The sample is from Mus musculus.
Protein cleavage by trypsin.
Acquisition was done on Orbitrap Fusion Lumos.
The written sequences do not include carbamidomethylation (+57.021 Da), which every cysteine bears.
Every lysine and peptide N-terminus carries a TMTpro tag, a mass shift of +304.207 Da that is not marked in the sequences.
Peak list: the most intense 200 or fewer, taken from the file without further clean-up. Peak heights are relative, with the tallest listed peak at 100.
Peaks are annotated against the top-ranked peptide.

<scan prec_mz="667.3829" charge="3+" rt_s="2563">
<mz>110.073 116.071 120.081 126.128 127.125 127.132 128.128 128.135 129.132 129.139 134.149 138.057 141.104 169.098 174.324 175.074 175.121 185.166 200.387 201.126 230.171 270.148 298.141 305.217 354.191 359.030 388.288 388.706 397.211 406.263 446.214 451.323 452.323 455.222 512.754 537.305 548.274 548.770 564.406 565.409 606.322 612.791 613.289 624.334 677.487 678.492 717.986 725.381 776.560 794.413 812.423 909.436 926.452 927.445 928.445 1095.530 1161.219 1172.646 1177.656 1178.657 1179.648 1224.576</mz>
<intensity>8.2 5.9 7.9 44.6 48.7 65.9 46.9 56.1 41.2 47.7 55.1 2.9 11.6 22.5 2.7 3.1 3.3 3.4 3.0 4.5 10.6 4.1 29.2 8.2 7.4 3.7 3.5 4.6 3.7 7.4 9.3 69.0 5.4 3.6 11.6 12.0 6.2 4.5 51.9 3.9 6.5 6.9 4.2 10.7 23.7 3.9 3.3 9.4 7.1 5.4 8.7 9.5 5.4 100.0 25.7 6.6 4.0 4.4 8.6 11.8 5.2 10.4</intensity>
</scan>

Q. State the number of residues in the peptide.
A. 13 residues in total.

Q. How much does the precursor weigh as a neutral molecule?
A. M = (m/z − 1.00728) × 3 = 1999.127 Da.

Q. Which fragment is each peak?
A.
451.323  y(1) +K
564.406  y(2) +I
677.487  y(3) +L
776.560  y(4) +V
406.263  b(1) +T
537.305  b(2) +M
624.334  b(3) +S
725.381  b(4) +T
812.423  b(5) +S
927.445  b(6) +D
1095.530  b(8) +PA
1224.576  b(9) +E
606.322  b(3)-H2O
794.413  b(5)-H2O
909.436  b(6)-H2O
141.104  PA-CO internal
169.098  PA internal
298.141  PAE internal
397.211  PAEV internal
305.217  tag ion
126.128  reporter
127.125  reporter
127.132  reporter
128.128  reporter
128.135  reporter
129.132  reporter
129.139  reporter
134.149  reporter
452.323  y(1) iso1
565.409  y(2) iso1
678.492  y(3) iso1
928.445  b(6) iso1

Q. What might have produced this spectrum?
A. TMSTSDPAEVLIK
Estimated confidence: 0.99

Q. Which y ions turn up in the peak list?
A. y1, y2, y3 and y4.

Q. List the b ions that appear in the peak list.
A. b1, b2, b3, b4, b5, b6, b8 and b9.

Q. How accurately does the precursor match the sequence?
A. From the calculated m/z, 667.3792, an error of +5.6 ppm follows.